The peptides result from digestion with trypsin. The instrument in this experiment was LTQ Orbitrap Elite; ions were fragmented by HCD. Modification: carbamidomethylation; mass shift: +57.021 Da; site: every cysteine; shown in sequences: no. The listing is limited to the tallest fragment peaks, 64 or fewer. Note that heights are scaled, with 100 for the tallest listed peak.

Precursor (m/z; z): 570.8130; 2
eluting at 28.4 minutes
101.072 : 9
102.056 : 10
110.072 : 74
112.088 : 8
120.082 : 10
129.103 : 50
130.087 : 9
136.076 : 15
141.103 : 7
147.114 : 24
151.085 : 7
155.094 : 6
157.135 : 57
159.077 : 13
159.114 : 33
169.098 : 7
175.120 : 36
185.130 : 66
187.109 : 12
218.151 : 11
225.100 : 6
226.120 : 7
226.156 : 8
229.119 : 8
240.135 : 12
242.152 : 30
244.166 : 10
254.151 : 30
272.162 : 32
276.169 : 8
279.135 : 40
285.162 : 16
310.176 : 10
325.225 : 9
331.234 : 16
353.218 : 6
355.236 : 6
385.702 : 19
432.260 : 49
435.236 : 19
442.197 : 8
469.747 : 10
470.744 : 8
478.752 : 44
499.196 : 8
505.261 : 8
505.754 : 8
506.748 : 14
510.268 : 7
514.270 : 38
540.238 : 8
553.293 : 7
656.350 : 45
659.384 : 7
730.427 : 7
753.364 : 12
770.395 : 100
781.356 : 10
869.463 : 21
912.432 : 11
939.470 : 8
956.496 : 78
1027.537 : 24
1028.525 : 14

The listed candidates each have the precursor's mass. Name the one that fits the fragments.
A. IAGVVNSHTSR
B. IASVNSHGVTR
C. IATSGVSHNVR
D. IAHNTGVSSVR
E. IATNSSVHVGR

Answer: B, IASVNSHGVTR.

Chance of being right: 0.99
Assigned peaks: H immonium (110.072); R-NH3 immonium (112.088); a2 (157.135); internal AS (159.077); internal SV-CO (159.114); internal SV-H2O (169.098); y1 (175.120); b2 (185.130); internal SV (187.109); internal SH (225.100); a3 (244.166); b3-H2O (254.151); b3 (272.162); y2 (276.169); y5 2+ (285.162); b4-H2O (353.218); y7 2+ (385.702); y4 (432.260); y8 2+ (435.236); y9-H2O 2+ (469.747); y9 2+ (478.752); y10-H2O 2+ (505.261); y10-NH3 2+ (505.754); y10 2+ (514.270); y6 (656.350); y7-NH3 (753.364); y7 (770.395); y8 (869.463); y9-NH3 (939.470); y9 (956.496); y10 (1027.537)